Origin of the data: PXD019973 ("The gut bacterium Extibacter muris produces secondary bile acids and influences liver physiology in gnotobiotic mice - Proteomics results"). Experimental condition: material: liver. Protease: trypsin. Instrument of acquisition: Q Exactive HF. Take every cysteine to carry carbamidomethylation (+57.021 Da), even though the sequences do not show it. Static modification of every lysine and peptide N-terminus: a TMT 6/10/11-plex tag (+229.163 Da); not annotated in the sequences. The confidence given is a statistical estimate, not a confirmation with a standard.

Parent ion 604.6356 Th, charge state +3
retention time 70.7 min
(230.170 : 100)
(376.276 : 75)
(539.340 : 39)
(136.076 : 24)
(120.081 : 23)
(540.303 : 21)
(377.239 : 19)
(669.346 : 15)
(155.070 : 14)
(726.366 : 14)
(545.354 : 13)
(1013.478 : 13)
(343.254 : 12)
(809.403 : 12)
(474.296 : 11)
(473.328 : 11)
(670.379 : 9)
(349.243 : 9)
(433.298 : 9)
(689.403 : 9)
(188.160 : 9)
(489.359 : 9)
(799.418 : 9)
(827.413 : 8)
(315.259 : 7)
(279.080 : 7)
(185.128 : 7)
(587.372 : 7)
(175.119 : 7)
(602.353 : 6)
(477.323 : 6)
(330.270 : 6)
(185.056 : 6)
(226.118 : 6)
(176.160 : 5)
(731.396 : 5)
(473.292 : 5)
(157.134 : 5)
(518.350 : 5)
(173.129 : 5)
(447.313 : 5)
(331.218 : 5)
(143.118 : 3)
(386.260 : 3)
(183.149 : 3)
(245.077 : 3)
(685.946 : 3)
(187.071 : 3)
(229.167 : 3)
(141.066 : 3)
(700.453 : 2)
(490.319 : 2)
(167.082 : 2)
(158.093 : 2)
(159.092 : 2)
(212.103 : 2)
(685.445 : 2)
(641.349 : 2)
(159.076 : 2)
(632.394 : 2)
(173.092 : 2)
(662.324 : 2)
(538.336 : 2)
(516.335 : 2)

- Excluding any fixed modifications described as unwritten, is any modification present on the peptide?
  No, there is none to report.

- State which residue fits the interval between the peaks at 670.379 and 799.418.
  Gap 129.039: glutamate (E), residue mass 129.043.

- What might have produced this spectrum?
  FYEGTADEMYK (prob. 0.99)

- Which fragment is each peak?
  {"230.170": "tag ion", "376.276": "y1", "539.340": "y2", "136.076": "Y immonium", "120.081": "F immonium", "540.303": "b2", "377.239": "b1", "669.346": "b3", "726.366": "b4", "1013.478": "b7", "809.403": "b5-H2O", "670.379": "y3", "349.243": "a1", "799.418": "y4", "827.413": "b5", "245.077": "internal DE", "187.071": "internal EG", "141.066": "internal GT-H2O", "641.349": "a3", "159.076": "internal GT", "173.092": "internal TA"}

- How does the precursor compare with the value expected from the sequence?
  Referenced to the computed m/z of 604.6357, the error is -0.2 ppm.